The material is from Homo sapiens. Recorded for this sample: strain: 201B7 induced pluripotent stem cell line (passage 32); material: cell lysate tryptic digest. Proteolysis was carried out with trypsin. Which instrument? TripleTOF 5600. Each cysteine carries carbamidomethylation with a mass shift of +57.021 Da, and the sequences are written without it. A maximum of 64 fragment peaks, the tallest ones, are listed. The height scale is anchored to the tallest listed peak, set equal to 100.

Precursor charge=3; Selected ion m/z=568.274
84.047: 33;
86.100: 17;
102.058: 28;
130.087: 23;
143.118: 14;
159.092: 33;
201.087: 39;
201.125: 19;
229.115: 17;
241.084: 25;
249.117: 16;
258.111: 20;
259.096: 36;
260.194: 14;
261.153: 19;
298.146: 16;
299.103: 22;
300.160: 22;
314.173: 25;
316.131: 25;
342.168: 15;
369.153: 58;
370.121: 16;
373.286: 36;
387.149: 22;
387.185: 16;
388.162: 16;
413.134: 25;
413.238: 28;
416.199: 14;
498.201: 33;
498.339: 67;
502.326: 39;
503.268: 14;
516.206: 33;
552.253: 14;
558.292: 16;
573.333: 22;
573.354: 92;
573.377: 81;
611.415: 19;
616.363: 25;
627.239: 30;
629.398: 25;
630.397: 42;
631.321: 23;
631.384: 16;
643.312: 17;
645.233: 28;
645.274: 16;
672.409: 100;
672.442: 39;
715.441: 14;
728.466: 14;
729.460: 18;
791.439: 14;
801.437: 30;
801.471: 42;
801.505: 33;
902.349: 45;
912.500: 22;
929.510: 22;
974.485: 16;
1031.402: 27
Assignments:
| m/z | ion |
|---|---|
| 260.194 | y2 +LK |
| 373.286 | y3 +L |
| 502.326 | y4 +E |
| 573.354 | y5 +A |
| 672.442 | y6 +V |
| 801.471 | y7 +E |
| 201.087 | b2 +EA |
| 516.206 | b4 +WE |
| 902.349 | b7 +EEQ |
| 1031.402 | b8 +E |
| 130.087 | y1-17 |
| 912.500 | y8-17 |
| 369.153 | b3-18 |
| 498.201 | b4-18 |
| 627.239 | b5-18 |
| 314.173 | int. AEL |
| 387.149 | int. EEQ |
| 413.238 | int. VAEL |
| 159.092 | imm(W) |
Possible identities:
  EAWEEEQEVAELLK - 99%
Elemental formula: C75H115N17O28
Calculated mass: 1701.8097 Da
Bond coverage: 8 of 13
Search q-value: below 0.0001
Protein match: Tyrosine-protein kinase BAZ1B (BAZ1B, Q9UIG0)
Residues: 64-77
Species: Homo sapiens
Precursor neutral mass: 1701.800 Da
Residues the ladder does not order: E1-A2, W3-E4, E5-Q7, L13-K14